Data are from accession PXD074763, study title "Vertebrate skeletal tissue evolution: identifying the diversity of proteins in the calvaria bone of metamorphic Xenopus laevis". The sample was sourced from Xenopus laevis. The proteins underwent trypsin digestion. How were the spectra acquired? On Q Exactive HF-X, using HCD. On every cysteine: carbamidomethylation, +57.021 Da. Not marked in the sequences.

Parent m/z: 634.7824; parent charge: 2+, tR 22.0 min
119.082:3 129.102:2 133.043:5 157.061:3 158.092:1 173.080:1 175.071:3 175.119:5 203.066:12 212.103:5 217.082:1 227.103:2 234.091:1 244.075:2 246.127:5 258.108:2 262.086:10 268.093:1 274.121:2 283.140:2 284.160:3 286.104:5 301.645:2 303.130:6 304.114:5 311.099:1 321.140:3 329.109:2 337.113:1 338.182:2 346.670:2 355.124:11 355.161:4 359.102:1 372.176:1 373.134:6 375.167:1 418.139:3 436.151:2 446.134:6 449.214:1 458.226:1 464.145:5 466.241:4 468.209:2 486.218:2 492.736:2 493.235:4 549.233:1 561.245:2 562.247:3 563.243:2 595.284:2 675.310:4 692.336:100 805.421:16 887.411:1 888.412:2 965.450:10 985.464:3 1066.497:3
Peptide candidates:
1. SDTCIPEQYR (99%)
Modified residues: only the fixed ones
Elemental formula: C52H81N15O20S
Calculated mass: 1267.5503 Da
Precursor mass error: -0.0 ppm
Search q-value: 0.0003
Observed mass: 1267.550 Da
Order taken from the database: S1-D2
What each peak is: {"y1": 175.119, "y2": 338.182, "y3": 466.241, "y4": 595.284, "y5": 692.336, "y5++": 346.670, "y6": 805.421, "y7": 965.450, "y8": 1066.497, "b2": 203.066, "b3": 304.114, "b4": 464.145, "y1-NH3": 158.092, "y3-NH3": 449.214, "y5-NH3": 675.310, "b3-H2O": 286.104, "b4-H2O": 446.134, "a2": 175.071, "a4": 436.151, "DT internal": 217.082, "PE internal": 227.103, "TC-CO internal": 234.091, "TC-H2O internal": 244.075, "CI-CO internal": 246.127, "EQ internal": 258.108, "TC internal": 262.086, "CI internal": 274.121, "PEQ internal": 355.161, "TCI internal": 375.167, "imm. C(cam)": 133.043}